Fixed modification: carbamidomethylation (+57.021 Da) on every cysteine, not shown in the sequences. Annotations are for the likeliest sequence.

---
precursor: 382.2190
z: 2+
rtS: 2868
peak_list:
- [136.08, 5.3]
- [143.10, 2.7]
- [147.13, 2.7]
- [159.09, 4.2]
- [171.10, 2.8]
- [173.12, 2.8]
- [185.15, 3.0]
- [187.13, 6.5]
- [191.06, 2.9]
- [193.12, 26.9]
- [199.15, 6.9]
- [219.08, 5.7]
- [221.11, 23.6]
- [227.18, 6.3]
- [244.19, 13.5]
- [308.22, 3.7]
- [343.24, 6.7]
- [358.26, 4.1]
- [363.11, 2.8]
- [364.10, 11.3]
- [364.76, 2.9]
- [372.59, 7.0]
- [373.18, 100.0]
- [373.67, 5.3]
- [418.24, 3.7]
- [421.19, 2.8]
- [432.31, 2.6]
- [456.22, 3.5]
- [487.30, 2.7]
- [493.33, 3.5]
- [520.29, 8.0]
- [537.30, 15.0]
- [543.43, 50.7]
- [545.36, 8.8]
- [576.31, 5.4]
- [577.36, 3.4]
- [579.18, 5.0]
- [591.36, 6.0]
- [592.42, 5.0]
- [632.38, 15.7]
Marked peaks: y1 +K 147.13, y2 +P 244.19, y3 +V 343.24, y5 +SL 543.43, b2 +GY 221.11, b3 +S 308.22, b4 +L 421.19, b5 +V 520.29, y2-NH3 227.18, a2 193.12, prec-H2O^2 373.18, imm(Y) 136.08
Best candidate: GYSLVPK
Confidence: 99%
Close rivals: none found
Modifications: none | Molecular formula: C36H58N8O10 | Bonds covered: 5 of 6 | Protein: Aldehyde reductase (AB1Y20_022684, A0AB34JGK0) | Residues: 674-680 | Measured neutral mass: 762.423 Da

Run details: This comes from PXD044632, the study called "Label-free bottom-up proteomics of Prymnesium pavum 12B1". The material is from Prymnesium parvum. Enzyme used for proteolysis: trypsin. How were the spectra acquired? On Orbitrap Fusion, using CID. Fragment m/z values are accurate only to about 0.5.